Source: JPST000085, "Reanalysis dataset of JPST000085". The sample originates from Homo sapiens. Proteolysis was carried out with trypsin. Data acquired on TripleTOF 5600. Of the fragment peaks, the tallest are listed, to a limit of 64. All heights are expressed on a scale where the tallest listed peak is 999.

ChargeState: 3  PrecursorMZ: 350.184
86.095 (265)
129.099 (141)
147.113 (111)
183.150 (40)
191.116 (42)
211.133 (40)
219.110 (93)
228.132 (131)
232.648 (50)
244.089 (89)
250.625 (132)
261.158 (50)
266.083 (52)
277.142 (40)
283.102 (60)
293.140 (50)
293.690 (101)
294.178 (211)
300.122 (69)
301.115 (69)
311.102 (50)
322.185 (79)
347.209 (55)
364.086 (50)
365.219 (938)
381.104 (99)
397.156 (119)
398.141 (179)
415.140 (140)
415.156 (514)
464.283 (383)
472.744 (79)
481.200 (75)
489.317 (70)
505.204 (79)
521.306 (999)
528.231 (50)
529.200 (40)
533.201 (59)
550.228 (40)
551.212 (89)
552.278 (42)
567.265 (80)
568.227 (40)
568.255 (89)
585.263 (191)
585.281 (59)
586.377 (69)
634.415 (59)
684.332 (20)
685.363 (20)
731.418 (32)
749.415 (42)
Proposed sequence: NGQDLGVAFK
P(correct): 99%
Calculated monoisotopic mass: 1047.5349 Da | Matched intensity: 62% | Bond coverage: 7 of 9 | Source protein: Heterogeneous nuclear ribonucleoprotein U (HNRNPU, Q00839) | Protein's organism: Homo sapiens | Order not fixed by the main ion series: N1-Q3
Peak labels: 147.113 -> y1 | 294.178 -> y2 | 365.219 -> y3 | 464.283 -> y4 | 232.648 -> y4++ | 521.306 -> y5 | 261.158 -> y5++ | 749.415 -> y7 | 415.156 -> b4 | 528.231 -> b5 | 585.263 -> b6 | 684.332 -> b7 | 347.209 -> y3-H2O | 731.418 -> y7-H2O | 283.102 -> b3-NH3 | 568.227 -> b6-NH3 | 228.132 -> int(GVA) | 301.115 -> int(GQD) | 86.095 -> immonium L/I